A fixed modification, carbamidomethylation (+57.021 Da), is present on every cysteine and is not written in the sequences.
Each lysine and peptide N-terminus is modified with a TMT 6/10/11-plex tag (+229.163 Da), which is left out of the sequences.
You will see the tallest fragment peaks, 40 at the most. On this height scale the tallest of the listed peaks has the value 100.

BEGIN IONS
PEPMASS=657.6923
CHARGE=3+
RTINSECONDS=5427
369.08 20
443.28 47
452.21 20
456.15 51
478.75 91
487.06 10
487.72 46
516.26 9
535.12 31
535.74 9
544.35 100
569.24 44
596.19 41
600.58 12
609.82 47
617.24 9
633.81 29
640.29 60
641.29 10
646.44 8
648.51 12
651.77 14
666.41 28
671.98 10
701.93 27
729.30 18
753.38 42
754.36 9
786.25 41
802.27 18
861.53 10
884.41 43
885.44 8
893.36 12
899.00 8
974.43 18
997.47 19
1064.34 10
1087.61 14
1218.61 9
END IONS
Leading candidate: ASQTGQTALMLAISHGR [confident, 99%]
Mods: only the fixed ones | Chemical formula: C80[13C]4H144N25[15N]O26S | Calculated mass: 1970.0570 Da | From protein: KN motif and ankyrin repeat domain-containing protein 3 (KANK3, Q6NY19) | Species: Homo sapiens
Marked peaks: 369.08 y3, 452.21 y13+++ or b7++, 456.15 y4, 478.75 b8-H2O++, 487.72 b8++, 516.26 b3, 535.12 y10++ or b9-H2O++, 544.35 b9++, 569.24 y5, 609.82 b10++, 617.24 b4, 640.29 y6, 641.29 y6 13C, 651.77 parent-H2O+++, 666.41 b11++, 701.93 b12++, 753.38 y7, 754.36 y7 13C, 802.27 b6, 861.53 b15-H2O++, 884.41 y8, 885.44 y8 13C, 899.00 b16++, 974.43 b8, 997.47 y9, 1087.61 b9, 1218.61 b10

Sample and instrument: Origin (species): Homo sapiens. Peptides were produced with trypsin as the protease. Instrument and fragmentation method: Orbitrap Fusion, CID. MS2 resolution: low (0.5 m/z tolerance).